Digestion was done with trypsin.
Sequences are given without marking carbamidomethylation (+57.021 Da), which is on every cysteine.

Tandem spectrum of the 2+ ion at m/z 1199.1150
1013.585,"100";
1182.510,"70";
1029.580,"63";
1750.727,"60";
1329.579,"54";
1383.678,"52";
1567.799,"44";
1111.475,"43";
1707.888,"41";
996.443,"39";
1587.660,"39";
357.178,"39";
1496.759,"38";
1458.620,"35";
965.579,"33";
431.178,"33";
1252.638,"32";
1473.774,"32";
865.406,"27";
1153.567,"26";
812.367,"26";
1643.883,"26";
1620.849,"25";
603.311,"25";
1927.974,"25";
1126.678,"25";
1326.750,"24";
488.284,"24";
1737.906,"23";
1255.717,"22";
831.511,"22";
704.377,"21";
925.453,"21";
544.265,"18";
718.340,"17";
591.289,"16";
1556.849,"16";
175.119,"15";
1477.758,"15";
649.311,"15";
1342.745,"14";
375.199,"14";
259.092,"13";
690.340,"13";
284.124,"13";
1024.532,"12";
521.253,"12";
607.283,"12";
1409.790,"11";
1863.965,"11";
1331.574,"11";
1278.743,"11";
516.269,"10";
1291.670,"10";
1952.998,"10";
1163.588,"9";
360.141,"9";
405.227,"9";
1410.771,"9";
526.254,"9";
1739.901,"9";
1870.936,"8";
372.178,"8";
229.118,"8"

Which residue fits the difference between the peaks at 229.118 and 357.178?
For a gap of 128.060, the match is glutamine (Q), with residue mass 128.059.

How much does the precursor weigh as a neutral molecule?
2396.215 Da, calculated as (m/z − 1.00728) × 2.

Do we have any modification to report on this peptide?
Yes. The peptide carries the following: oxidation on M9.

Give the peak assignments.
175.119 -> y1 +R, 405.227 -> y3 +VM, 591.289 -> y5 +AD, 704.377 -> y6 +I, 1013.585 -> y9 +PLV, 1126.678 -> y10 +I, 1255.717 -> y11 +E, 1326.750 -> y12 +A, 1473.774 -> y13 +M(ox), 1620.849 -> y14 +F, 1707.888 -> y15 +S, 1870.936 -> y16 +Y, 1927.974 -> y17 +G, 229.118 -> b2 +VE, 357.178 -> b3 +Q, 690.340 -> b6 +IGY, 1409.790 -> y13-64, 1556.849 -> y14-64, 1643.883 -> y15-64, 1863.965 -> y17-64

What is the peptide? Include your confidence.
VEQIGYSFM(ox)AEIPLVIADVMR (confidence 0.99)

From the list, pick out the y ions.
y1, y3, y5, y6, y9, y10, y11, y12, y13, y14, y15, y16 and y17.

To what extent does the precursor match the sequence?
Calc. m/z 1199.1133, error +1.4 ppm.

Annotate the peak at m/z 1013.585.
The peak at m/z 1013.585 belongs to y9, i.e. the last 9 residues (PLVIADVMR), charge 1+.

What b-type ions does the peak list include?
b2, b3 and b6.